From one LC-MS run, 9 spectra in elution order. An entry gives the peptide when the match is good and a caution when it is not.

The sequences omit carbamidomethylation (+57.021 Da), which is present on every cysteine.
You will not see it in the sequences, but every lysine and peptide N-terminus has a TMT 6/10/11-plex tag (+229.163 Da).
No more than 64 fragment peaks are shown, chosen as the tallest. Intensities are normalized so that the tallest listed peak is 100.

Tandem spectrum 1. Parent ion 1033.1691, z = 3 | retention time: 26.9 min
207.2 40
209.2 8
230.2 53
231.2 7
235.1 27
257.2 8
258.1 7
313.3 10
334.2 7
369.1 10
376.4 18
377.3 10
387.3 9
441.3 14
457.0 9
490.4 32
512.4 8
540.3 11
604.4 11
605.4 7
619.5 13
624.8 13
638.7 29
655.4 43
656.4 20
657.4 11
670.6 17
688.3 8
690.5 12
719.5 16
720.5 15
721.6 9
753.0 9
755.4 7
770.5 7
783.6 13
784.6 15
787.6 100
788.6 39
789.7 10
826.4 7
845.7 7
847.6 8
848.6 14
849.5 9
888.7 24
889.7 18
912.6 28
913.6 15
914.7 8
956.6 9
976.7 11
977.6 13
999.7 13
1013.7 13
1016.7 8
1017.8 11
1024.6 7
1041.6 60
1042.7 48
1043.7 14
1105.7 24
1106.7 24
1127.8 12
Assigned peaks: 376.4 (y_1), 490.4 (y_2), 604.4 (b_3), 619.5 (y_3), 690.5 (y_4), 719.5 (b_4), 770.5 (y_5-NH3), 787.6 (y_5), 788.6 (y_5 M+1), 848.6 (b_5), 888.7 (y_6), 977.6 (b_6 or b_14^2+), 1016.7 (y_7), 1041.6 (b_15^2+), 1105.7 (b_16^2+)
Sequence: M(ox)QVDQ(deam)EEPHVEEQQQQTPAENK
How sure: low
Alternative assignments: M(ox)QVDQEEPHVEEQQQQTPAENK via the M+1 peak [very low]; M(ox)Q(deam)VDQEEPHVEEQQQQTPAENK [very low]
Measured neutral mass: 3096.485 Da

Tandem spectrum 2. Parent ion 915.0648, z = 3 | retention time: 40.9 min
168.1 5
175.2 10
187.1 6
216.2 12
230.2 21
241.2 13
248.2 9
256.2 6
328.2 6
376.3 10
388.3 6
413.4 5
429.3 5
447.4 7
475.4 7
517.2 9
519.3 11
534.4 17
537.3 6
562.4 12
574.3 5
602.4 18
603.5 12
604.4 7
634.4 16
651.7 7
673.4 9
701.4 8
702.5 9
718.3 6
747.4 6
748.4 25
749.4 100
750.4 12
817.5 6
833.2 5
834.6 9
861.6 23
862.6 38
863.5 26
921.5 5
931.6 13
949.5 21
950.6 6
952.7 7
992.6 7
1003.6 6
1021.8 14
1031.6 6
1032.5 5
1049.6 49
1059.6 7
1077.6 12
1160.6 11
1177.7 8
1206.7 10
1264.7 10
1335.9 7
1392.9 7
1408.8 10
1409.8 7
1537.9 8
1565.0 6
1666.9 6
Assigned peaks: 175.2 (y_1), 388.3 (b_2), 429.3 (y_4-H2O), 447.4 (y_4), 519.3 (b_3), 534.4 (y_5), 634.4 (b_4), 748.4 (y_7), 749.4 (b_5), 750.4 (b_5 M+1), 862.6 (b_6), 863.5 (y_8), 931.6 (b_7-H2O), 949.5 (b_7), 950.6 (b_7 M+1), 992.6 (y_9), 1031.6 (y_10-H2O), 1049.6 (y_10), 1059.6 (b_8-H2O), 1077.6 (b_8), 1160.6 (y_11-NH3), 1206.7 (b_9), 1264.7 (y_12), 1335.9 (b_10), 1392.9 (b_11), 1408.8 (y_14), 1409.8 (y_14 M+1), 1666.9 (y_16)
Sequence: GTMDDISQEEGSSQGEDS(fo)VSGSQR
How sure: medium
Alternative assignments: GTMDDISQEEGSSQGEDSVS(fo)GSQR [very low]
Measured neutral mass: 2742.173 Da

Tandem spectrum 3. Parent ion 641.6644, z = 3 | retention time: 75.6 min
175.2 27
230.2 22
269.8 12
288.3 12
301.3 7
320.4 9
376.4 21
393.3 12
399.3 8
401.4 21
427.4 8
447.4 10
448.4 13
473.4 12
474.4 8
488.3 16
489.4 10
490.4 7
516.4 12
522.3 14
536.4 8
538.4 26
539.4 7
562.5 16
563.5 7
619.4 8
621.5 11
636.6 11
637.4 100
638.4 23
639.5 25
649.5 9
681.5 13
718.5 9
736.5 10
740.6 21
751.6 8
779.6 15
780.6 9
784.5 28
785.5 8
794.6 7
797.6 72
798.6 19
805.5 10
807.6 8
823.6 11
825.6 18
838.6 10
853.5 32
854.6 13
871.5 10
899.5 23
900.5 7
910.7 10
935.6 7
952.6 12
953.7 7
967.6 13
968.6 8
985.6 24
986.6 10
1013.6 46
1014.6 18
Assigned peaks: 175.2 (y_1), 269.8 (y_4^2+), 288.3 (y_2), 320.4 (y_5^2+), 393.3 (b_1), 399.3 (y_7^2+), 401.4 (y_3), 522.3 (b_2), 538.4 (y_4), 539.4 (y_4 M+1), 619.4 (b_3-H2O), 621.5 (y_5-H2O), 637.4 (b_3), 638.4 (b_3 M+1), 639.5 (y_5), 740.6 (y_6), 779.6 (y_7-H2O), 780.6 (y_7-H2O M+1), 784.5 (b_4), 785.5 (b_4 M+1), 797.6 (y_7), 798.6 (y_7 M+1), 871.5 (a_5), 899.5 (b_5), 900.5 (b_5 M+1), 910.7 (y_8), 985.6 (a_6), 1013.6 (b_6), 1014.6 (b_6 M+1)
Sequence: YEDFS(fo)NLGTTHLLR
How sure: medium
Measured neutral mass: 1921.971 Da

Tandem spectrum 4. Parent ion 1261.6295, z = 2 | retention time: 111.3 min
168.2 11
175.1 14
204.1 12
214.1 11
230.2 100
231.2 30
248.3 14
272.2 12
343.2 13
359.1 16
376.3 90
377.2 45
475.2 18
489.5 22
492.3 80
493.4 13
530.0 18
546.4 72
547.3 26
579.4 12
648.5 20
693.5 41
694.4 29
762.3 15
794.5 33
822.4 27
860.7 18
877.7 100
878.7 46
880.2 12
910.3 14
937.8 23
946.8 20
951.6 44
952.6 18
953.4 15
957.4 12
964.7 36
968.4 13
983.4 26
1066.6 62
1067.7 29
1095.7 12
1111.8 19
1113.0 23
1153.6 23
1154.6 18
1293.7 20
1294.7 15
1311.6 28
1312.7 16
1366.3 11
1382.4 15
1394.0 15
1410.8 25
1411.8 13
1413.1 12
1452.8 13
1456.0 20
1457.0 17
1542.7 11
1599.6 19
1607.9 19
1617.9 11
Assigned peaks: 376.3 (y_1), 489.5 (y_2), 492.3 (b_2), 493.4 (b_2 M+1), 546.4 (y_3), 547.3 (y_3 M+1), 579.4 (b_3), 693.5 (b_4 or y_4), 794.5 (a_5), 822.4 (b_5), 877.7 (y_6), 878.7 (y_6 M+1), 951.6 (b_6), 952.6 (b_6 M+1), 964.7 (y_7), 1066.6 (b_7), 1067.7 (b_7 M+1), 1111.8 (y_8), 1153.6 (b_8), 1154.6 (b_8 M+1), 1293.7 (b_10-H2O), 1294.7 (b_10-H2O M+1), 1311.6 (b_10), 1312.7 (b_10 M+1), 1410.8 (b_11), 1411.8 (b_11 M+1), 1456.0 (y_12), 1457.0 (y_12 M+1)
Sequence: FDSNEEDSASVFSPSFGLK via the M+1 peak
How sure: high
Chemical formula: C107[13C]8H171N23[15N]2O38 | Measured neutral mass: 2521.244 Da (M+1 peak)

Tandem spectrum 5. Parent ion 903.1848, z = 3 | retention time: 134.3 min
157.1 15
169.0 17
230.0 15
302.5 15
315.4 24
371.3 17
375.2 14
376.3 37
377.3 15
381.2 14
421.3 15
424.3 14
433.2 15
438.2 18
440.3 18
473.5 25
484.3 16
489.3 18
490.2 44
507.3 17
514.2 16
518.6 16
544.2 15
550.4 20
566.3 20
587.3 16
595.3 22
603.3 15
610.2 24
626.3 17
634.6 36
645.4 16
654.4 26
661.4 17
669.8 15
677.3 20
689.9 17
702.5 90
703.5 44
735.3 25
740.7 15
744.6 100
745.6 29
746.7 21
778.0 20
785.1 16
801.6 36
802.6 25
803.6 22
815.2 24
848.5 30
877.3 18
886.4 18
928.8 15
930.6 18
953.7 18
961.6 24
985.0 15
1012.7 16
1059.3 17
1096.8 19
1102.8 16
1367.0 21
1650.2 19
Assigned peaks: 376.3 (y_1), 433.2 (y_2), 473.5 (y_3-NH3), 489.3 (a_3), 490.2 (y_3), 634.6 (b_11^2+), 645.4 (b_4), 702.5 (y_5), 703.5 (y_5 M+1), 744.6 (b_5), 745.6 (b_5 M+1), 801.6 (y_6), 928.8 (b_7), 953.7 (b_17^2+), 1096.8 (b_9), 1367.0 (b_12)
Sequence: TSVQVPSPANGVIEALLVPDGGK via the M+1 peak
How sure: fairly high
Alternative assignments: TSVQVPSPAN(deam)GVIEALLVPDGGK [very low]
Chemical formula: C115[13C]8H206N28[15N]2O37 | Measured neutral mass: 2706.533 Da (M+1 peak)

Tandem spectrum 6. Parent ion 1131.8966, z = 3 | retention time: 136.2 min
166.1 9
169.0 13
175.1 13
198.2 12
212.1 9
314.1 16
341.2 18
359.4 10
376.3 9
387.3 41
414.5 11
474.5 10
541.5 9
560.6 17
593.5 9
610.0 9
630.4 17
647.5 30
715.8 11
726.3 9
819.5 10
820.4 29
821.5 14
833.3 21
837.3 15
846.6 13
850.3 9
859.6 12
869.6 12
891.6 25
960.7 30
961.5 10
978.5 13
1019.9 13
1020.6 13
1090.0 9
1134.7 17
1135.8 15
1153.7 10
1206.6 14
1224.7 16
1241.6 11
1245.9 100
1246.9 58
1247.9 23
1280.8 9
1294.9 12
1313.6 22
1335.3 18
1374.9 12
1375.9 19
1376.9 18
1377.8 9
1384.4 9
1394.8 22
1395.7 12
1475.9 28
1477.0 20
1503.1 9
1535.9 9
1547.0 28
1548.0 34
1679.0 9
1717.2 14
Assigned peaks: 175.1 (y_1), 359.4 (b_1), 387.3 (y_3), 541.5 (b_3-H2O), 630.4 (b_4), 820.4 (b_5), 821.5 (b_5 M+1), 850.3 (y_16-H2O^2+), 891.6 (b_6), 978.5 (b_7), 1019.9 (y_9), 1134.7 (b_9-H2O), 1135.8 (b_9-H2O M+1), 1245.9 (y_11), 1246.9 (y_11 M+1), 1280.8 (b_11), 1374.9 (y_12), 1394.8 (b_12), 1395.7 (b_12 M+1), 1475.9 (y_13), 1477.0 (y_13 M+1), 1547.0 (y_14), 1548.0 (y_14 M+1), 1717.2 (y_16)
Sequence: EEAAW(kyn)ASSSAGNPADGLATEPESVFALDVLR
How sure: fairly high
Chemical formula: C144[13C]4H230N37[15N]O53 | Measured neutral mass: 3392.668 Da

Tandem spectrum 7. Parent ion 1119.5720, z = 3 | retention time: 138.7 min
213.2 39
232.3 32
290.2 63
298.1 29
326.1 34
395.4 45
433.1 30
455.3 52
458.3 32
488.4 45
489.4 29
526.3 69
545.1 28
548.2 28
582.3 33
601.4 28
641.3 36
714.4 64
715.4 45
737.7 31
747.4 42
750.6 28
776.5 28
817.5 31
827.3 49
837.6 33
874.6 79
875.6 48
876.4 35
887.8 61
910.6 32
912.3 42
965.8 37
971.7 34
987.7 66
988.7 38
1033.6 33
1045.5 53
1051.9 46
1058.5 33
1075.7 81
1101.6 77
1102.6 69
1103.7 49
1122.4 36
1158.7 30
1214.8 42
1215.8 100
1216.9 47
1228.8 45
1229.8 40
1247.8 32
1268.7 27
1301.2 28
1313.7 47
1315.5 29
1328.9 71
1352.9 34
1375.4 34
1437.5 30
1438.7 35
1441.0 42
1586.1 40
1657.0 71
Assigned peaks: 232.3 (y_2), 458.3 (y_4), 488.4 (b_3), 601.4 (b_4), 714.4 (b_5), 747.4 (y_7), 874.6 (b_6), 987.7 (b_7), 1045.5 (y_10), 1102.6 (y_11), 1103.7 (y_11 M+1), 1158.7 (b_9-NH3), 1215.8 (y_12), 1216.9 (y_12 M+1), 1228.8 (b_10-H2O), 1229.8 (b_10-H2O M+1), 1328.9 (y_13), 1657.0 (y_16)
Sequence: NGSILCLSTAPDLEAEQLLGGLQSN(deam)SPEGR
How sure: medium
Measured neutral mass: 3355.694 Da

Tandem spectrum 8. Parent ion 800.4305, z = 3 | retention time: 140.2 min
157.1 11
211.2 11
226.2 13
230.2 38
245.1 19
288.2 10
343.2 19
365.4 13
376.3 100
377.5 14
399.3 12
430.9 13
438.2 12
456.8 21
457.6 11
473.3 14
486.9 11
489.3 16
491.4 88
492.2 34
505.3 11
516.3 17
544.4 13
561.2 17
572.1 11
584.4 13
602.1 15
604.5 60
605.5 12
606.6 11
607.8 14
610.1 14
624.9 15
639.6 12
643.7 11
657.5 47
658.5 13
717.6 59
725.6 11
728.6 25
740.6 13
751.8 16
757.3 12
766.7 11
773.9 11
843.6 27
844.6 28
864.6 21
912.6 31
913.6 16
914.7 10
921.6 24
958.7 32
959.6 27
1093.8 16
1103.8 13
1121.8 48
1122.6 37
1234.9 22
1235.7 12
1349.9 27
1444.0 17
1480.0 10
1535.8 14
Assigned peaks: 343.2 (b_1), 376.3 (y_1), 377.5 (y_1 M+1), 491.4 (y_2), 492.2 (y_2 M+1), 544.4 (b_4), 561.2 (b_9^2+), 604.5 (y_3), 605.5 (y_3 M+1), 657.5 (b_5), 658.5 (b_5 M+1), 717.6 (y_4), 728.6 (b_6), 843.6 (b_7), 864.6 (y_5), 921.6 (y_6), 958.7 (b_8), 1121.8 (b_9), 1122.6 (b_9 M+1), 1349.9 (b_11), 1535.8 (b_13)
Sequence: LGGSLADS(fo)YLDEGFLLDK
How sure: fairly high
Chemical formula: C103[13C]8H173N21[15N]2O35 | Measured neutral mass: 2398.270 Da

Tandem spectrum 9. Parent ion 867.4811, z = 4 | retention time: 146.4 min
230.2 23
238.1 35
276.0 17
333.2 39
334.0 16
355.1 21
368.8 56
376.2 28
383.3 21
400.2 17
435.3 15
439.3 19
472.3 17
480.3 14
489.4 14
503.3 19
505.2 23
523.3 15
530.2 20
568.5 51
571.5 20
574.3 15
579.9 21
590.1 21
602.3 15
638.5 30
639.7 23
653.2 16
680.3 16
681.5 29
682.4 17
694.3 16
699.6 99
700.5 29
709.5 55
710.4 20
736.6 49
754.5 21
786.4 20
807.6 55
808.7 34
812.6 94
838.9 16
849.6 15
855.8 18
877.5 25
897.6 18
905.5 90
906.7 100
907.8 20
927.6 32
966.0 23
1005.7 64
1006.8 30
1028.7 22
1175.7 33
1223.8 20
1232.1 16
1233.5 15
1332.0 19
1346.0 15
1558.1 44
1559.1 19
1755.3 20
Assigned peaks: no assignments
Sequence: unidentified
Measured neutral mass: 3465.895 Da

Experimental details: Sample source (organism): Homo sapiens. The digest was prepared with trypsin. Fragment spectra were generated by HCD and measured on Orbitrap Fusion. Fragment masses are of low resolution, good to about 0.5 m/z.